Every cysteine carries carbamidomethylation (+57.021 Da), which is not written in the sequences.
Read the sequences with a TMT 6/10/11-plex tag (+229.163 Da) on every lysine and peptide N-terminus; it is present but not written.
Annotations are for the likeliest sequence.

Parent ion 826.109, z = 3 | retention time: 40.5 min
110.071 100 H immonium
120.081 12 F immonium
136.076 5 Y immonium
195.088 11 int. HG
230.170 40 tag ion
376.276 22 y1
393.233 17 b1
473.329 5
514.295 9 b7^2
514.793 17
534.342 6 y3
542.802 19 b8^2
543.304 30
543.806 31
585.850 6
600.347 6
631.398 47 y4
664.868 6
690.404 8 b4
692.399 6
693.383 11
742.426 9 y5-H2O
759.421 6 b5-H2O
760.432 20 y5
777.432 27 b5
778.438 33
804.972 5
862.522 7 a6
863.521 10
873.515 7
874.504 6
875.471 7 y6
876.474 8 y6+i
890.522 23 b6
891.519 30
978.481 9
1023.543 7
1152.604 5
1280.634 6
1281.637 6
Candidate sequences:
1. YPSLSIHGIEGAFDEPGTK (confidence 99%)
Modified residues: only the fixed ones
Elemental formula: C107[13C]8H176N24[15N]2O34
Calculated monoisotopic mass: 2475.3051 Da
Bond coverage: 11 of 18
Protein: Beta-Ala-His dipeptidase (CNDP1, Q96KN2)
Protein's organism: Homo sapiens
Observed mass: 2475.305 Da
Order not shown by the fragments: P2-L4, I9-F13, G17-T18

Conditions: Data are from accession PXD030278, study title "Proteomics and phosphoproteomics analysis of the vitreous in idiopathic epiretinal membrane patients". Taxonomy: Homo sapiens. The sample: material: vitreous humor. Cleaved with trypsin. Spectra were acquired by HCD fragmentation; the instrument was Orbitrap Exploris 480.